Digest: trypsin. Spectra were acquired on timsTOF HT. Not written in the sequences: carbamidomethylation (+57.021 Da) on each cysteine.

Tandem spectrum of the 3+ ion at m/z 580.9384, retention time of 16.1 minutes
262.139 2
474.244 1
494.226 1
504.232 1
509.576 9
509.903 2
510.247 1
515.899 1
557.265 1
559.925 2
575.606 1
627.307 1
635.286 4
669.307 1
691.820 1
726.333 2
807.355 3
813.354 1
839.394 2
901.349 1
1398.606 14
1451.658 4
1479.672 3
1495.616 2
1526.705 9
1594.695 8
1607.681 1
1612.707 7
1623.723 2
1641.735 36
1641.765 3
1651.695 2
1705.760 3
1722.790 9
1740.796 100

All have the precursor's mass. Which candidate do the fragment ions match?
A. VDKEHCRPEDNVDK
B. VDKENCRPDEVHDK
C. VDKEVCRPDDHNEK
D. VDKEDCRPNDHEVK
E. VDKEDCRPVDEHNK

Final answer: B, VDKENCRPDEVHDK. Count of matched b and y ions: 7 for A, 9 for B, 5 for C, 7 for D and 5 for E.

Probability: 99%
Peak assignments: [(262.14, "y2"), (509.58, "y12^3+"), (627.31, "y5"), (635.29, "y10^2+"), (839.39, "y7"), (1398.61, "y11"), (1479.67, "b12"), (1526.71, "y12"), (1594.70, "b13"), (1623.72, "y13-H2O"), (1641.74, "y13"), (1740.80, "precursor")]